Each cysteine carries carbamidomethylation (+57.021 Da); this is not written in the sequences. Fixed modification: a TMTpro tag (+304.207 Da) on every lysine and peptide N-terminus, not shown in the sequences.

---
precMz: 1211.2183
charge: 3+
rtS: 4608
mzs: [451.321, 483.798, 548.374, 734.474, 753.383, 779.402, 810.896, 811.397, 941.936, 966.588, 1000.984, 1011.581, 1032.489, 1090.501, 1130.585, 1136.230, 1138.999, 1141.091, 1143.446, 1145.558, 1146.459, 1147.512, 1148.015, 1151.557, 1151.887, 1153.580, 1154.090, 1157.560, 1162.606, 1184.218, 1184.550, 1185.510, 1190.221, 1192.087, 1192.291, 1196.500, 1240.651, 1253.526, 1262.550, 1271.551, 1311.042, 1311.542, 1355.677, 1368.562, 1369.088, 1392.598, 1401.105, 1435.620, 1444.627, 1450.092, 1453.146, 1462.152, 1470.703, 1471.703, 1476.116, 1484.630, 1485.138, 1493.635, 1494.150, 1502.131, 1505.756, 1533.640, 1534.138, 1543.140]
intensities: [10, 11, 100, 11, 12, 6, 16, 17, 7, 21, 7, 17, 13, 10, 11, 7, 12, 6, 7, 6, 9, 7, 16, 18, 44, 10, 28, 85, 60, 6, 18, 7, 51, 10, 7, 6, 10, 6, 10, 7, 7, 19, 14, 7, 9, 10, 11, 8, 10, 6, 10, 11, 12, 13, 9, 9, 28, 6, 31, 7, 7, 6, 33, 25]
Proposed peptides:
  KNDNYM(+15.99)DDNM(+15.99)S(+79.97)IDDNDNYSVPK: 99%
PTMs: oxidation on M6, oxidation on M10 and phosphorylation on S11
Chemical formula: C130[13C]21H235N32[15N]6O58PS2
Theoretical neutral mass: 3630.6313 Da
Error: +0.5 ppm
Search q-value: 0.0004
Protein match: RNA-binding protein, putative (PF3D7_0605100, C6KSP9)
Protein positions: 344-365
Protein's organism: Plasmodium falciparum
Observed mass: 3630.633 Da
Ion assignments: {"y1 +K": 451.321, "y2 +P": 548.374, "y4 +SV": 734.474, "y6 +NY": 1011.581, "y8 +ND": 1240.651, "y9 +D": 1355.677, "y10 +D": 1470.703, "b3 +KND": 966.588, "b3²⁺": 483.798, "b7": 1505.756, "b7²⁺": 753.383, "b8²⁺ +D": 810.896, "b13²⁺": 1138.999, "b14²⁺ +D": 1196.500, "b15²⁺ +N": 1253.526, "b16²⁺ +D": 1311.042, "b12-H3PO4²⁺": 1032.489, "b14-H3PO4²⁺": 1147.512, "b20-H2O²⁺": 1533.640, "b20-NH3²⁺": 1534.138, "b8²⁺+i": 811.397, "b14-H3PO4²⁺+i": 1148.015, "b16²⁺+i": 1311.542, "y10+i": 1471.703}

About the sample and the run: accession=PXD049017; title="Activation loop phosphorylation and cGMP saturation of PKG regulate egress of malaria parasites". Material from Plasmodium falciparum 3D7 was analysed. Sample details: strain: 3D7; material: schizonts; treatment: compound 2 for 2 h then washout for 15 min; extract: phosphopeptides (SMOAC TiO2 and Fe-NTA), high pH reversed-phase fraction; tmt mix: PKG-GFP control, pkg T695A and pkg T695E lines (rapamycin treated), 3 biological x 2 technical replicates; fraction: 4. Proteins were cut into peptides with trypsin. Fragmentation: CID; instrument: Orbitrap Eclipse.